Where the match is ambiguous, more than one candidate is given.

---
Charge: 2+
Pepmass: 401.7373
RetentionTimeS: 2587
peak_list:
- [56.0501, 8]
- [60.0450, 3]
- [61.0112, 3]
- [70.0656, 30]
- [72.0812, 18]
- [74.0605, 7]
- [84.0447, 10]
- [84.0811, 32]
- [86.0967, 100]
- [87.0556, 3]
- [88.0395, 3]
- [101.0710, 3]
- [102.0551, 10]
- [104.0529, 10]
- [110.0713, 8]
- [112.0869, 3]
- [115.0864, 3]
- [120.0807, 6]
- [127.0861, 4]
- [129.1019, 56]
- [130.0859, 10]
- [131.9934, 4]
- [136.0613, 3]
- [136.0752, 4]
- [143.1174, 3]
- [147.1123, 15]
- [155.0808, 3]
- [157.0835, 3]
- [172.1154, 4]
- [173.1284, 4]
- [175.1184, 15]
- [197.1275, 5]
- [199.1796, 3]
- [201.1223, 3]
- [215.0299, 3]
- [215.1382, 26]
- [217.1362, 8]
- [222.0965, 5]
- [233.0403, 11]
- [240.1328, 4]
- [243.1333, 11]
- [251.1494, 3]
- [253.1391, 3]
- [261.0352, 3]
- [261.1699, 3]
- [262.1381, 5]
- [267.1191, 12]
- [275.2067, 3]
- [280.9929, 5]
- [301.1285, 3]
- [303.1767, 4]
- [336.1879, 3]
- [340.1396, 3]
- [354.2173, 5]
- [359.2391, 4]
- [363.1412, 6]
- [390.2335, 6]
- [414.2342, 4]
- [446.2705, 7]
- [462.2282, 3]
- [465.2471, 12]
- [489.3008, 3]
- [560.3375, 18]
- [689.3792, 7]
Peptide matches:
* LEAVDKK, 99%
Modified residues: none
Theoretical neutral mass: 801.4596 Da
Error: +0.5 ppm
Share of listed intensity explained: 57%
Bonds covered: 6 of 6
Observed mass: 801.460 Da
Residues the ladder does not order: none
Interpreted peaks: 72.0812: immonium V; 84.0447: immonium E-H2O; 84.0811: immonium K-NH3; 86.0967: immonium L/I; 88.0395: immonium D; 102.0551: immonium E; 129.1019: y1-H2O; 130.0859: y1-NH3; 147.1123: y1; 215.1382: a2; 243.1333: b2; 275.2067: y2; 336.1879: y6-H2O²⁺; 390.2335: y3; 414.2342: int(AVDK); 489.3008: y4; 560.3375: y5; 689.3792: y6

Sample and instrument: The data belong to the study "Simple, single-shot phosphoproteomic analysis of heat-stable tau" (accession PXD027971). Organisms in this study: Macaca mulatta and Rattus norvegicus. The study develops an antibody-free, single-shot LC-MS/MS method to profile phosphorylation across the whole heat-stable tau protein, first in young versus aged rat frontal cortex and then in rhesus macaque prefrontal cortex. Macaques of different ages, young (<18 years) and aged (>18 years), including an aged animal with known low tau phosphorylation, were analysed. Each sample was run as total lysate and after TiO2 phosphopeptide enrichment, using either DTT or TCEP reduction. Recorded for this sample: material: dorsolateral prefrontal cortex; time: 25.3 years of age; age group: aged; extract: heat-stable fraction, total lysate (unenriched). Proteins were digested with trypsin. Acquired on Q Exactive.